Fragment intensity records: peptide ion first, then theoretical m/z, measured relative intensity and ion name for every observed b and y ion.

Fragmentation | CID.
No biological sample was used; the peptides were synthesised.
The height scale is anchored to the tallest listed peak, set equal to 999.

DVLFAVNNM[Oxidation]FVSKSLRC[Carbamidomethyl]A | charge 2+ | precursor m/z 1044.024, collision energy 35
328.1867 80 b3
406.1867 98 y3
475.2551 82 b4
519.2708 135 y4
534.2869 11 y9++
546.2922 249 b5
606.3028 619 y5
645.3607 141 b6
721.8476 58 y12++
734.3978 239 y6
741.3765 30 b13++
759.4036 56 b7
771.3818 212 y13++
806.9003 174 y14++
821.4298 999 y7
841.4346 37 b15++
873.4465 92 b8
880.4346 192 y15++
919.4851 314 b16++
920.4982 297 y8
936.9766 228 y16++
986.5108 561 y17++
999.5004 358 b17++
1020.4819 112 b9
1067.5667 222 y9
1167.5503 92 b10
1214.6021 82 y10
1266.6188 138 b11
1328.6449 194 y11
1353.6508 49 b12
1442.6879 523 y12
1481.7457 23 b13
1541.7563 183 y13
1568.7777 38 b14
1612.7935 126 y14
1681.8618 35 b15
1759.8618 58 y15
1837.9629 3 b16
1872.9459 6 y16

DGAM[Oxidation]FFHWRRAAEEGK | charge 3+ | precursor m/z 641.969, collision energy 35
204.1343 123 y2
244.0928 53 b3
267.1319 5 y5++
333.1768 53 y3
380.7010 16 y7++
391.1282 25 b4
411.6656 11 b7++
462.2195 12 y4
533.2566 46 y5
538.1966 49 b5
551.7913 87 y9++
582.7558 509 b9++
660.8064 49 b10++
693.8549 117 y11++
696.3250 29 b11++
760.3948 19 y7
767.3891 118 y12++
796.3648 279 b13++
822.3239 44 b7
840.9068 251 y13++
860.8861 999 b14++
876.4254 45 y14++
889.3968 200 b15++
904.9361 28 y15++
916.4959 10 y8
1008.4033 28 b8
1102.5752 2 y9
1164.5044 1 b9
1239.6342 1 y10

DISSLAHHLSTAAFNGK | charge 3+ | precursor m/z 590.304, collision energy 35
159.5922 1 y3++
204.1343 3 y2
229.1183 50 b2
233.1264 3 y4++
304.1635 4 y6++
316.1503 11 b3
318.1772 7 y3
398.2034 10 y8++
403.1823 8 b4
431.2143 19 b8++
454.7455 7 y9++
465.2456 19 y4
487.7563 64 b9++
516.2664 15 b5
523.2749 38 y10++
531.2723 60 b10++
536.2827 54 y5
581.7962 58 b11++
591.8044 3 y11++
607.3198 30 y6
617.3148 26 b12++
627.3229 107 y12++
652.8333 35 b13++
683.8649 46 y13++
708.3675 56 y7
724.3624 18 b7
726.3675 20 b14++
727.3810 147 y14++
770.8970 999 y15++
783.3890 13 b15++
795.3995 78 y8
811.8997 26 b16++
827.4390 8 y16++
861.4213 30 b8
908.4836 23 y9
974.5054 5 b9
1045.5425 17 y10
1061.5375 2 b10
1162.5851 1 b11
1182.6014 3 y11
1233.6222 1 b12
1253.6385 1 y12
1304.6593 1 b13
1366.7227 1 y13

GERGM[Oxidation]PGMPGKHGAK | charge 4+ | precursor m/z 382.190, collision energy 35
138.0816 1 y4+++
138.0893 1 y3++
147.1128 20 y1
172.0899 7 b3++
187.0713 34 b2
199.7871 6 y6+++
200.6006 12 b4++
206.6188 38 y4++
232.1380 49 y7+++
270.6663 9 y5++
274.1183 216 b5++
275.1714 24 y3
294.8253 7 y9+++
322.6447 22 b6++
327.1762 321 y10+++
343.1725 64 b3
347.7034 654 y7++
351.1554 235 b7++
372.1759 42 b11+++
376.1880 106 y11+++
395.1952 7 y12+++
400.1939 56 b4
412.2303 52 y4
413.2236 160 y8++
416.6757 184 b8++
436.8694 39 b13+++
441.7343 95 y9++
447.2289 200 y13+++
460.5484 84 b14+++
465.2020 13 b9++
490.2431 999 y14+++
490.2607 999 y10++
493.7128 16 b10++
540.3253 5 y5
547.2293 94 b5
557.7603 13 b11++
563.7784 10 y11++
592.2892 12 y12++
597.3467 8 y6
626.2897 5 b12++
644.2820 1 b6
690.3190 4 b14++
694.3995 41 y7
701.3035 13 b7
734.8610 3 y14++
825.4399 3 y8
832.3440 18 b8
986.4183 1 b10

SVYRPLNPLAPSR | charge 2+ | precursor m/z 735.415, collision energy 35
262.1510 5 y2
350.1711 15 b3
358.7081 2 b6++
359.2037 111 y3
377.7140 5 y7++
415.7296 16 b7++
430.2408 62 y4
434.2560 1 y8++
464.2560 42 b8++
482.7823 25 y9++
506.2722 235 b4
520.7980 9 b9++
543.3250 22 y5
556.3166 15 b10++
560.8329 38 y10++
603.3250 9 b5
640.3777 293 y6
642.3646 48 y11++
648.3589 4 b12++
691.8988 20 y12++
716.4090 36 b6
754.4206 90 y7
830.4519 221 b7
867.5047 33 y8
927.5047 13 b8
964.5574 999 y9
1040.5887 129 b9
1111.6259 468 b10
1120.6586 2 y10
1208.6786 7 b11
1283.7219 3 y11
1295.7107 80 b12

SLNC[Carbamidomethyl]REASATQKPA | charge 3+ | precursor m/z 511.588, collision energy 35
187.1077 45 y2
201.1234 105 b2
222.1343 7 y4++
272.6581 22 y5++
308.1767 14 y6++
315.1663 40 b3
315.2027 40 y3
316.1527 24 b5++
351.6927 19 y7++
380.6740 42 b6++
387.2112 17 y8++
416.1925 196 b7++
443.2613 124 y4
451.7325 25 y9++
459.7085 175 b8++
475.1969 24 b4
495.2271 165 b9++
529.7831 23 y10++
544.3090 218 y5
545.7509 115 b10++
609.7802 120 b11++
609.7984 120 y11++
615.3461 115 y6
631.2980 32 b5
666.8199 999 y12++
673.8277 153 b12++
702.3781 212 y7
722.3541 3 b13++
723.3619 8 y13++
760.3406 21 b6
773.4152 21 y8
831.3777 68 b7
902.4578 6 y9
918.4098 26 b8
989.4469 17 b9
1090.4946 5 b10
1218.5531 10 b11
1218.5896 10 y11

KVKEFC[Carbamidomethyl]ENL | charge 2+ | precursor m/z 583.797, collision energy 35
228.1707 88 b2
243.1577 36 b4++
246.1448 86 y2
356.2656 89 b3
375.1874 26 y3
461.2286 58 b7++
470.2157 256 y7++
485.3082 80 b4
518.2501 999 b8++
519.7499 158 y8++
535.2181 159 y4
632.3766 107 b5
682.2865 47 y5
792.4073 80 b6
811.3291 32 y6
921.4499 184 b7
939.4241 154 y7
1035.4928 11 b8
1038.4924 143 y8

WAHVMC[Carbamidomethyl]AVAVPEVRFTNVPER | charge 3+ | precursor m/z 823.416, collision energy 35
258.1237 35 b2
304.1616 14 y2
313.1494 27 b5++
358.1903 36 y6++
393.1647 23 b6++
395.1826 155 b3
401.2143 34 y3
478.2175 58 b8++
494.2510 170 b4
500.2827 31 y4
559.3093 291 y9++
563.2703 235 b10++
614.3256 36 y5
625.2915 136 b5
672.3569 333 y11++
676.3179 113 b12++
715.3734 237 y6
757.4097 352 y13++
785.3221 965 b6
842.4625 270 y15++
856.3593 113 b7
862.4418 100 y7
877.4369 86 b15++
922.4778 503 y16++
955.4277 114 b8
987.9980 999 y17++
1018.5428 297 y8
1026.4648 90 b9
1034.5164 74 b18++
1037.5322 766 y18++
1106.0618 201 y19++
1117.6113 72 y9
1125.5332 128 b10
1141.5803 65 y20++
1147.5641 118 b20++
1222.5859 35 b11
1246.6538 20 y10
1343.7067 31 y11
1351.6285 21 b12
1442.7750 4 y12
1450.6970 16 b13

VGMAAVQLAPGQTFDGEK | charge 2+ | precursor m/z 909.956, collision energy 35
276.1554 1 y2
288.1376 1 b3
333.1768 12 y3
359.1747 7 b4
430.2119 36 b5
448.2038 12 y4
489.7300 2 y9++
525.2485 3 y10++
529.2803 52 b6
595.2722 17 y5
657.3389 45 b7
695.3541 7 y13++
696.3199 47 y6
766.3912 9 y15++
770.4229 176 b8
824.3785 70 y7
841.4600 403 b9
860.4222 5 y17++
881.4000 38 y8
938.5128 7 b10
978.4527 999 y9
995.5342 6 b11
1049.4899 434 y10
1123.5929 25 b12
1162.5739 145 y11
1224.6405 11 b13
1290.6324 118 y12
1371.7090 9 b14
1389.7009 50 y13
1460.7380 17 y14
1486.7358 13 b15
1531.7751 2 y15
1543.7573 2 b16
1662.8156 1 y16
1672.7999 10 b17